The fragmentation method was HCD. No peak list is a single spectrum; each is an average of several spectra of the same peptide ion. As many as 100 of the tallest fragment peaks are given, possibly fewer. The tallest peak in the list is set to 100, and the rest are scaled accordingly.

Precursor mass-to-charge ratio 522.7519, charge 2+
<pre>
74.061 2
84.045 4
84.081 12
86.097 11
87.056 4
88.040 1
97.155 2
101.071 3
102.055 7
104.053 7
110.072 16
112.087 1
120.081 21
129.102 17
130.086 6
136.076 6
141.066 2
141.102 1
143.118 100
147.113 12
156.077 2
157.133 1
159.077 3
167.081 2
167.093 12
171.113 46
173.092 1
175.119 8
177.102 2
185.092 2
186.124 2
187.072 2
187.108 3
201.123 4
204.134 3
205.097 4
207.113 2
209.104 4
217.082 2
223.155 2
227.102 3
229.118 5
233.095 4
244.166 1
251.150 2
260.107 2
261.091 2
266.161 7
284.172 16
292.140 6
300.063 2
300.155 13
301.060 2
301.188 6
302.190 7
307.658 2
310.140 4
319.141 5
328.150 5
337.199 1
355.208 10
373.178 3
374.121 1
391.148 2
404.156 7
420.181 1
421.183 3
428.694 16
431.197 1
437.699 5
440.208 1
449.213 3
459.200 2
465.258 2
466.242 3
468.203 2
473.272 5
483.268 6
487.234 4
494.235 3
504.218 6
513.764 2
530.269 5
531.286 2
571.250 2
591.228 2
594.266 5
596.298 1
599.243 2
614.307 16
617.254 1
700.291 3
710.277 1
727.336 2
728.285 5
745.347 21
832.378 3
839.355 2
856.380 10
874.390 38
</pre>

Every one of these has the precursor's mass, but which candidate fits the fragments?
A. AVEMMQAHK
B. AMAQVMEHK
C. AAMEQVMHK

A fits best.

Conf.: 0.99
Identified fragments: y1 +K (147.11) | y2 +H (284.17) | y3 +A (355.21) | y4 +Q (483.27) | y5 +M (614.31) | y5²⁺ (307.66) | y6 +M (745.35) | y6²⁺ (373.18) | y7 +E (874.39) | y7²⁺ (437.70) | y8²⁺ +V (487.23) | b2 +AV (171.11) | b3 +E (300.16) | b4 +M (431.20) | y1-H2O (129.10) | y1-NH3 (130.09) | y2-H2O (266.16) | y3-H2O (337.20) | y4-H2O (465.26) | y4-NH3 (466.24) | y7-H2O (856.38) | y7-H2O²⁺ (428.69) | a2 (143.12) | VE-CO internal (201.12) | AH internal (209.10) | VE internal (229.12) | EM-CO internal (233.10) | MQ internal (260.11) | EM internal (261.09) | MMQ internal (391.15) | MQAH internal (468.20) | E-H2O immonium (84.05) | K-NH3 immonium (84.08) | Q immonium (101.07) | E immonium (102.06) | M immonium (104.05) | H immonium (110.07)